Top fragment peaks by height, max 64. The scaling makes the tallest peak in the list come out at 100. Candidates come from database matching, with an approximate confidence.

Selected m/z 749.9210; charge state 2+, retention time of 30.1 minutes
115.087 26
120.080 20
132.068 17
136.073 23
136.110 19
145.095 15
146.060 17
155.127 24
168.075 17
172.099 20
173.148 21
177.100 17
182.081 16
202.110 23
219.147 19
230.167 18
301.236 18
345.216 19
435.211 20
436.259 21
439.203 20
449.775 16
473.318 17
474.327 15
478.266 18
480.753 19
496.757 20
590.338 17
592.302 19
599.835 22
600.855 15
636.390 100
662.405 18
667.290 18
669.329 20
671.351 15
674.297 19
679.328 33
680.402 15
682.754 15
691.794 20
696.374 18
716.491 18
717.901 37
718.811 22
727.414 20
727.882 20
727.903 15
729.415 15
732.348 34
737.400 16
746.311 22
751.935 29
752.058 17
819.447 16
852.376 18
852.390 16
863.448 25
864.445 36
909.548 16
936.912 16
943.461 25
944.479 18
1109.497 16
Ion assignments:
ion	m/z
y3 +PYK[TMT6plex]	636.390
b4	592.302
b5 +S	679.328
b7 +AL	863.448
b6-H2O	732.348
imm(Y)	136.073
Top hit: [TMT6plex]-GMSSSALPYK[TMT6plex]
Assignment confidence: probable, 90%
Modifications: a TMT 6/10/11-plex tag on the N-terminus and a TMT 6/10/11-plex tag on K10
Formula: C61[13C]8H113N13[15N]2O19S
Monoisotopic mass: 1497.8267 Da
Precursor error: +0.5 ppm
Bonds covered: 3 of 9
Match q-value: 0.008
From protein: Ribosomal_S13_N domain-containing protein (HaLaN_30603, A0A6A0AF72)
Protein positions: 10-19
Observed mass: 1497.827 Da

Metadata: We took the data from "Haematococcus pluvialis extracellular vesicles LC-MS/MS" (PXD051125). The sample: organism: Haematococcus pluvialis; material: extracellular vesicles from culture medium; treatment: high light (350 µmol/m2/s) and sodium acetate (45 mM) stress; extract: exosome protein extraction kit, tryptic peptides; method: TMT labelling, HPLC fractionation, LC-MS/MS. The proteins had been digested by trypsin.